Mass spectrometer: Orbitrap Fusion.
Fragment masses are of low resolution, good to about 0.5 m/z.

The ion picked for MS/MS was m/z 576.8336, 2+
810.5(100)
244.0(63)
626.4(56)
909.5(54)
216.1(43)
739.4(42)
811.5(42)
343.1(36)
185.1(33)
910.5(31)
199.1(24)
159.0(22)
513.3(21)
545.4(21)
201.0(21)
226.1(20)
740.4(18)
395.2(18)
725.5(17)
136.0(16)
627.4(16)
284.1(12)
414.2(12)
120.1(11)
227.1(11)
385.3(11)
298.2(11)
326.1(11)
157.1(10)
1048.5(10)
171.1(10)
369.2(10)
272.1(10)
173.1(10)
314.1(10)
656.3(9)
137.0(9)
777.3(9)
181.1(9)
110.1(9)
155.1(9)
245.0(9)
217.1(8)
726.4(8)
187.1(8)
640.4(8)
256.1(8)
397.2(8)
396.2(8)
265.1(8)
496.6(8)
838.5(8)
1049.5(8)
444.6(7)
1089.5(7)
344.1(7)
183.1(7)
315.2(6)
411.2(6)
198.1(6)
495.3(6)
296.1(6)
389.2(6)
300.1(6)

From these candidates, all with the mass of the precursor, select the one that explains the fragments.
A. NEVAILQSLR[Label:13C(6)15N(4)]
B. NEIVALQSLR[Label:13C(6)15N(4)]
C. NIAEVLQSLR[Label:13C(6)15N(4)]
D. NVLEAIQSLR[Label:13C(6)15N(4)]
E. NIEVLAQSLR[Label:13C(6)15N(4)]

NEVAILQSLR[Label:13C(6)15N(4)], listed as A. Looking at matched b and y ions, we get 13 for A, 9 for B, 8 for C, 8 for D and 5 for E.

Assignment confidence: almost certain, 99%
Fragment assignments: 185.1 is y(1) | 216.1 is a(2) | 226.1 is b(2)-H2O | 244.0 is b(2) | 298.2 is y(2) | 314.1 is y(5)^2+ | 326.1 is b(3)-NH3 | 343.1 is b(3) | 385.3 is y(3) | 397.2 is b(4)-NH3 | 414.2 is b(4) | 495.3 is y(4)-H2O | 513.3 is y(4) | 626.4 is y(5) | 627.4 is y(5) iso1 | 640.4 is b(6) | 739.4 is y(6) | 740.4 is y(6) iso1 | 810.5 is y(7) | 811.5 is y(7) iso1 | 838.5 is b(8)-NH3 | 909.5 is y(8) | 910.5 is y(8) iso1